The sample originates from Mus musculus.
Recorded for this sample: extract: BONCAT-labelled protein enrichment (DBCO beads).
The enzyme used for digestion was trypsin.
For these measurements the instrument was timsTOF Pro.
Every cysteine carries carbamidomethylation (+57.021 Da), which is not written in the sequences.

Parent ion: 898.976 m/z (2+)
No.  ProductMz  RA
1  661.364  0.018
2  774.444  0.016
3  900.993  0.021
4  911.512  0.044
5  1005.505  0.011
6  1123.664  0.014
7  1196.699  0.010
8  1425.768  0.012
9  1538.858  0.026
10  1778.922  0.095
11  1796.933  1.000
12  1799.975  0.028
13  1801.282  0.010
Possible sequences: {"EELACALVHILQSTGR": "90%"}
Elemental formula: C76H129N23O25S
Explained intensity: 87%
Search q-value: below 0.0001
From protein: RAS protein activator like 2 (Rasal2, E9PW37)
Protein positions: 476-491
Residues the ladder does not order: A4-A6, L7-V8, L11-R16
Marked peaks:
* 661.364 = y6
* 774.444 = y7
* 911.512 = y8
* 1123.664 = y10
* 1425.768 = y13
* 1538.858 = y14
* 1796.933 = prec